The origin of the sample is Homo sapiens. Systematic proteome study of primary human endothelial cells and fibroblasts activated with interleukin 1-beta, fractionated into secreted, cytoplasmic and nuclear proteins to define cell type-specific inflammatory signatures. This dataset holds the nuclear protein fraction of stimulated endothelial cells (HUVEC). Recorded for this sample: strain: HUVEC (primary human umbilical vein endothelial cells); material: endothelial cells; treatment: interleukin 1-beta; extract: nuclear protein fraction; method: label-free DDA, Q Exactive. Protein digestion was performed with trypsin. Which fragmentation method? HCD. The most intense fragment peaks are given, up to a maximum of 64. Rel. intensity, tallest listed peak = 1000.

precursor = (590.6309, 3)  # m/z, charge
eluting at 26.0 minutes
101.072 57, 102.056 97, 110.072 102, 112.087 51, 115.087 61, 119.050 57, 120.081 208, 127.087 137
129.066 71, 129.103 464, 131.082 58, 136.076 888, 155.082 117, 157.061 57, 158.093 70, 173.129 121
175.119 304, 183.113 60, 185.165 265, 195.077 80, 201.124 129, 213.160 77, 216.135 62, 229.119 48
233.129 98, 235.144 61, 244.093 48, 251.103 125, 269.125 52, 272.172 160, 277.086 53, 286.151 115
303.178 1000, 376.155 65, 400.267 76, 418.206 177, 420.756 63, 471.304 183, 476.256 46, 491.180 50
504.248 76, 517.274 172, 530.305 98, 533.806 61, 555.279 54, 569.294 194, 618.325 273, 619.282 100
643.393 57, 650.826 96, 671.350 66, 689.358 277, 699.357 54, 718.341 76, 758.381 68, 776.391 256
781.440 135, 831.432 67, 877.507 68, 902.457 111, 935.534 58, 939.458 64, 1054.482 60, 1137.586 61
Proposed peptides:
* IVKM(ox)EVDYSATVDQR: 99%
Modifications: oxidation on M4
Calculated monoisotopic mass: 1768.8666 Da
Precursor mass error: +2.4 ppm
Matched intensity: 62%
Taxon: Homo sapiens
Precursor neutral mass: 1768.871 Da
Residues whose order the peaks leave open: I1-V2, K3-V6
Fragment matches:
303.178,y2
136.076,imm(Y)
175.119,y1
689.358,y6
618.325,y5
185.165,a2
776.391,y7
569.294,p-CH4SO³⁺
418.206,y3
517.274,y4
201.124,internal TV
251.103,internal YS
173.129,internal TV-CO
286.151,y2-NH3
102.056,imm(E)
213.160,b2
504.248,internal VKM(ox)E
158.093,y1-NH3
758.381,y7-H2O
831.432,b7
671.350,y6-H2O
376.155,internal M(ox)EV
939.458,y8
183.113,internal TV-H2O
1054.482,y9
101.072,imm(Q)
277.086,internal M(ox)E
112.087,imm(R-NH3)
491.180,internal M(ox)EVD
244.093,internal DQ
229.119,internal EV